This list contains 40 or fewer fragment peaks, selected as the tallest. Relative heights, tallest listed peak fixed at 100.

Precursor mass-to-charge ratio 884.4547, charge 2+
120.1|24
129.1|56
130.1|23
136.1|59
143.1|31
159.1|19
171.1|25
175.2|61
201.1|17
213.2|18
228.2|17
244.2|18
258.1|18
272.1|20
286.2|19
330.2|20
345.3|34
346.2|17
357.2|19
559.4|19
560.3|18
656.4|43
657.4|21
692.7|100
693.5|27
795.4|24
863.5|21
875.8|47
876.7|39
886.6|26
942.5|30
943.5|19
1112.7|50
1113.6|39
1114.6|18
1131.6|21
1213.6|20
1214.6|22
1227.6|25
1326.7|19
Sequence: VAVDRDGLFSAYEAVR 0.99
Formula: C78H122N22O25
Calculated monoisotopic mass: 1766.8951 Da
Bonds covered: 9 of 15
Source protein: Coactosin-like protein (A0A913WRA1)
Protein positions: 2-17
Residues the ladder does not order: V1-A2, V3-D4, G7-L8, S10-A11, Y12-E13, A14-V15
Fragment annotation: 120.1 is imm(F) | 136.1 is imm(Y) | 143.1 is a(2) | 171.1 is b(2) | 175.2 is y(1) | 345.3 is y(3) | 357.2 is a(4) | 656.4 is b(6) | 657.4 is b(6) 13C | 692.7 is y(12)++ | 795.4 is y(7) | 875.8 is p-H2O++ | 942.5 is y(8) | 943.5 is y(8) 13C | 1112.7 is y(10) | 1113.6 is y(10) 13C | 1131.6 is b(11) | 1227.6 is y(11)

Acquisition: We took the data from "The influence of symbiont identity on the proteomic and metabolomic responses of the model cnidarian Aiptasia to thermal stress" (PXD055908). Sample organism: Exaiptasia diaphana. The study asks how the identity of the dinoflagellate symbiont (native Breviolum minutum versus non-native Symbiodinium microadriaticum or Durusdinium trenchii) shapes the host proteome and metabolome response of the anemone Aiptasia to heat stress. Inoculated anemones were kept at control temperature or ramped to 32 °C, with 5 replicate jars per symbiont and temperature, and the host fraction was analysed. Sample conditions: material: host tissue fraction (symbionts removed). Cleaved with trypsin. Recorded with HCD fragmentation (instrument: Orbitrap Fusion Lumos). Fragment tolerance: 0.5 m/z.